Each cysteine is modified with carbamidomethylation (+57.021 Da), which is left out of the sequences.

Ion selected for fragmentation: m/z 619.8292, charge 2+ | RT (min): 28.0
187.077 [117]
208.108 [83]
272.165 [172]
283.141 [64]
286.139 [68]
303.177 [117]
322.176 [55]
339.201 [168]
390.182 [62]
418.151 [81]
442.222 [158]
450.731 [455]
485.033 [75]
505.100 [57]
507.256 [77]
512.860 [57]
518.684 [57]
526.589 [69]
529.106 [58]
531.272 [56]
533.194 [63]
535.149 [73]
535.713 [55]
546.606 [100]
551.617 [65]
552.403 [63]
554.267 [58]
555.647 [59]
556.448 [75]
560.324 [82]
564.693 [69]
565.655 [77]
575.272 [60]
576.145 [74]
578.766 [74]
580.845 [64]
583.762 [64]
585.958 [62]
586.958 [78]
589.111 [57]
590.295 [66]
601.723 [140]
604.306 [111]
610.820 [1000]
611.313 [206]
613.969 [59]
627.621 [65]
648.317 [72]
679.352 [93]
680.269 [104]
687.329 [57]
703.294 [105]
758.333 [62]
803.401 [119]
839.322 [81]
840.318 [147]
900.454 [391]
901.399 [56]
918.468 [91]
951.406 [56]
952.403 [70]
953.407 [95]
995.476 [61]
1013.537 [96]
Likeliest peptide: QPLPGQSLDAGR 90%
Modifications: none | Molecular formula: C52H87N17O18 | Precursor error: +1.9 ppm | Intensity explained: 43% | Bond coverage: 4 of 11 | Observed mass: 1237.644 Da | Order not fixed by the main ion series: Q1-P2, G5-D9, A10-R12
Explained peaks: 610.820: p-H2O++; 450.731: y9++; 900.454: y9+; 611.313: p-NH3++; 339.201: b3+; 803.401: y8+; 303.177: y3+; 604.306: b6-NH3+; 1013.537: y10+; 918.468: b9-H2O+; 208.108: b2-H2O+; 283.141: PGQ internal; 322.176: b3-NH3+

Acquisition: Taxonomy: Toxoplasma gondii ME49. The digesting enzyme was trypsin.